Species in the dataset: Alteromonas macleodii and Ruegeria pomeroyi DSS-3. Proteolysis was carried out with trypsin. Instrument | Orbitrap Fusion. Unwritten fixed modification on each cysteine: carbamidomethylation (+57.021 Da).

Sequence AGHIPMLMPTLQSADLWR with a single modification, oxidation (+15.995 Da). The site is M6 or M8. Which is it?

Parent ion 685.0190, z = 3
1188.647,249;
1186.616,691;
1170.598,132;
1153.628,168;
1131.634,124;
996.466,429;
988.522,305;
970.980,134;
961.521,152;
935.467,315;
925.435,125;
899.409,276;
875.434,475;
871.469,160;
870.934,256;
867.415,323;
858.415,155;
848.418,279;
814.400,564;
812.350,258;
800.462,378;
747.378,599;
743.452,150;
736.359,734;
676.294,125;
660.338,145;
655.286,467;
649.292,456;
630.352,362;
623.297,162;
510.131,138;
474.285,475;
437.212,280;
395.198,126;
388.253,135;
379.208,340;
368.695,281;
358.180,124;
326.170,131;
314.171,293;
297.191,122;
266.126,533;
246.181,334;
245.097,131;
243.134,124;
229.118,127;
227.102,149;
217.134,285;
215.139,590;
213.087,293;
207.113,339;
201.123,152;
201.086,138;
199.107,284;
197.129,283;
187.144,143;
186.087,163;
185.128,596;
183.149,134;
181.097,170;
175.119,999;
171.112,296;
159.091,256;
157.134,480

The modification sits at M6, so the peptide is AGHIPM[+15.9949]LMPTLQSADLWR. The ions b7++ at 368.695 and b6 at 623.297 fit M6 and not M8.

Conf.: 0.98
Peak assignments:
159.091  immonium W
175.119  y1
266.126  b3
358.180  int(IPM[+15.9949])
368.695  b7++
379.208  b4
474.285  y3
623.297  b6
660.338  y5
747.378  y6
858.415  y7-NH3
867.415  b8
875.434  y7
988.522  y8
1186.616  y10